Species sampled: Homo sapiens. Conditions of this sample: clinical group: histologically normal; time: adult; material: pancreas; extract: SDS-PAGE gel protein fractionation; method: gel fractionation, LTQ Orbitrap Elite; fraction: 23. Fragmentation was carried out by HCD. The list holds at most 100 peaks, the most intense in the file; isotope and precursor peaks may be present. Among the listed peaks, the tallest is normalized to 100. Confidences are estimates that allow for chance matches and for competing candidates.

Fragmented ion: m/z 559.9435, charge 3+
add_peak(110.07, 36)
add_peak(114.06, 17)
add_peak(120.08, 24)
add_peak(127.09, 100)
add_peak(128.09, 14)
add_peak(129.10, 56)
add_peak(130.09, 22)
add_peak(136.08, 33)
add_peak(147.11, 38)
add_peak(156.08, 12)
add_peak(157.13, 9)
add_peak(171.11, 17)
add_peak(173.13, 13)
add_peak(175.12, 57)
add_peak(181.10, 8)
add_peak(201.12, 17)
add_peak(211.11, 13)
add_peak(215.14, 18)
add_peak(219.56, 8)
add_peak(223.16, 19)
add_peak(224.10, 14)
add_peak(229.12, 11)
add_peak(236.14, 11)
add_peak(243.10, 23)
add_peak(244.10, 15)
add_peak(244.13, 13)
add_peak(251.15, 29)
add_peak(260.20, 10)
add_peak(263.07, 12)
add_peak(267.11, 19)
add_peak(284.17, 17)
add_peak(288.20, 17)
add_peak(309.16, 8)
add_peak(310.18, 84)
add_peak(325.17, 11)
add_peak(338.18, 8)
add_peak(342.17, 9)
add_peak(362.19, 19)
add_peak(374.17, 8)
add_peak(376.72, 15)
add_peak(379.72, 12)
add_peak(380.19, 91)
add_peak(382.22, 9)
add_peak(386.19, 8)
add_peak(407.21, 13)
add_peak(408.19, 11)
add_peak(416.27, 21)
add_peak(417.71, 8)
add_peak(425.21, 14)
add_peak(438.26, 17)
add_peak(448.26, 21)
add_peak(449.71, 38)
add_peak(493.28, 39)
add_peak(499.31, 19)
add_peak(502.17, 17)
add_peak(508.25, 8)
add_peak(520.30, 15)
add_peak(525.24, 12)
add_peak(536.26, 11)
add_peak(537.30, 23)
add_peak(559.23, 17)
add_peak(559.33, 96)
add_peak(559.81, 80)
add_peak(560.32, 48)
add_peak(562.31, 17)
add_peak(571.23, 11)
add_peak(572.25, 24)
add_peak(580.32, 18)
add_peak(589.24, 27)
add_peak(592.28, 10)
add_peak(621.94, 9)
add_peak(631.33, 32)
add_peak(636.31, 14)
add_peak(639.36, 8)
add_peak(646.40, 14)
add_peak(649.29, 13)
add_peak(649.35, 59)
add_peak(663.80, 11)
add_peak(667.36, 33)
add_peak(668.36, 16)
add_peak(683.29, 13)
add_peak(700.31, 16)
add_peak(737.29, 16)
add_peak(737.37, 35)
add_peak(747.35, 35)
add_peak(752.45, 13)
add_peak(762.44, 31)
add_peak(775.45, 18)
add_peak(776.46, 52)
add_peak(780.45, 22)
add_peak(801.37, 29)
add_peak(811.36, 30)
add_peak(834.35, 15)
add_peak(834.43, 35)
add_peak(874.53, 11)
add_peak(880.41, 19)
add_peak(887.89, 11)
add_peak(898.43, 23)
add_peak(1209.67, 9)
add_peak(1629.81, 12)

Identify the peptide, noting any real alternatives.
{"LEHLSSLPTQM[Oxidation]DYK": "99%"}

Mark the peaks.
y(1) (147.11); y(2) (310.18); y(3) (425.21); y(4) (572.25); y(5) (700.31); y(6) (801.37); y(7)++ (449.71); b(3) (380.19); b(4) (493.28); b(5) (580.32); b(6) (667.36); b(7) (780.45); y(1)-H2O (129.10); y(1)-NH3 (130.09); y(4)-CH4SO (508.25); y(5)-NH3 (683.29); y(7)-H2O (880.41); y(7)-CH4SO++ (417.71); b(3)-H2O (362.19); b(5)-H2O (562.31); b(6)-H2O (649.35); b(6)-H2O++ (325.17); b(7)-H2O (762.44); a(2) (215.14); a(6) (639.36); int(HLS) (338.18); H immonium (110.07); Y immonium (136.08); b(6) isotope (668.36)

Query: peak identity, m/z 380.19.
The peak at m/z 380.19 is assigned to b(3), which represents the first 3 residues (LEH), charge 1+.

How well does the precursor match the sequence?
Referenced to the computed m/z of 559.9433, the error is +0.4 ppm.

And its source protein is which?
Signal peptidase complex subunit 1 (SPCS1, Q9Y6A9), residues 69 to 82.

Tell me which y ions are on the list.
y1, y2, y3, y4, y5, y6 and y7.